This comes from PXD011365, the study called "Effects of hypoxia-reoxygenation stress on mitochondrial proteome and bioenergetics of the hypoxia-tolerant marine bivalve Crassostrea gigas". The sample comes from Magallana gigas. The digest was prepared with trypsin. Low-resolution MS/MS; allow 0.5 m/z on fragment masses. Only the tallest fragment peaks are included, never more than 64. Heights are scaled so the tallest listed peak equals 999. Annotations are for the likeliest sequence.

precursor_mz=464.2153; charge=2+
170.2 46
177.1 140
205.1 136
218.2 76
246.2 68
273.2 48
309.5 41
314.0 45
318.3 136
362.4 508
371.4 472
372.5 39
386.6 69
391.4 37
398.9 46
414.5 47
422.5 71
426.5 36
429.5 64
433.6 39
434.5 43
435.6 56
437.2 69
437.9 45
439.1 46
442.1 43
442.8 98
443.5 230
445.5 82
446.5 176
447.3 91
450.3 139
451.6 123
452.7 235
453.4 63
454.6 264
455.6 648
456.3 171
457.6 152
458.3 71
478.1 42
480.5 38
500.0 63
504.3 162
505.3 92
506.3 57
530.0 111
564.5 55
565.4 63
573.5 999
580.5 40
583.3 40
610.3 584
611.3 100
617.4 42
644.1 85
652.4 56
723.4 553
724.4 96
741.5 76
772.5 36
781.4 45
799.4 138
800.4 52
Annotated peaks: y4 at 450.3; y5 +C[+57.0215] at 610.3; y6 +I at 723.4; y6 2+ at 362.4; b2 +GF at 205.1; b3 +I at 318.3; b5 +C[+57.0215]S at 565.4; b6 +S at 652.4; b7 +E at 781.4; a2 at 177.1; prec-H2O 2+ at 455.6; y5 isotope at 611.3; y6 isotope at 724.4
Rank 1: GFIC[+57.0215]SSEK
Estimated confidence: 99%
Mods: carbamidomethylation on C4
Chemical formula: C39H62N10O14S
Calculated monoisotopic mass: 926.4168 Da
Intensity explained: 37%
Backbone bonds with an ion: 6 of 7
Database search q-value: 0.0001
Order taken from the database: G1-F2